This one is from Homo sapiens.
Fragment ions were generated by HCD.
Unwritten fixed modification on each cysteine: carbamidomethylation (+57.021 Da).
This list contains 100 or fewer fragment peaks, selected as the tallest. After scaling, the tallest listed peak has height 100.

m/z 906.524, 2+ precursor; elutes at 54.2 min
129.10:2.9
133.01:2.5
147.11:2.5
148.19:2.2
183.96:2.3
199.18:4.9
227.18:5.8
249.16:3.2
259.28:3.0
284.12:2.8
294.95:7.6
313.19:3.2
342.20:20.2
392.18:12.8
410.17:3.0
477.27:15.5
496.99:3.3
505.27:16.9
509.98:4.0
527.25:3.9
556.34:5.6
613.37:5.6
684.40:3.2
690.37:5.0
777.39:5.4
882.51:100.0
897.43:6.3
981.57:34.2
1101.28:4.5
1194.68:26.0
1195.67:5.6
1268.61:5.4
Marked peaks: [(147.11, "y1"), (556.34, "y5"), (613.37, "y6"), (684.40, "y7"), (882.51, "y9"), (981.57, "y10"), (1194.68, "y12"), (227.18, "b2"), (342.20, "b3"), (505.27, "b4"), (129.10, "y1-H2O"), (199.18, "a2"), (477.27, "a4"), (313.19, "internal-NVV"), (392.18, "internal-LDY")]
First choice: ILDYINVVPTAGPLAQK
Assignment confidence: 99%
Mods: none; Chemical formula: C84H138N20O24; Backbone bonds with an ion: 10 of 16; From protein: Sialic acid-binding Ig-like lectin 10 (SIGLEC10, Q96LC7); Taxon: Homo sapiens; Precursor neutral mass: 1811.033 Da; Residues whose order the peaks leave open: N6-V7, P9-T10, P13-Q16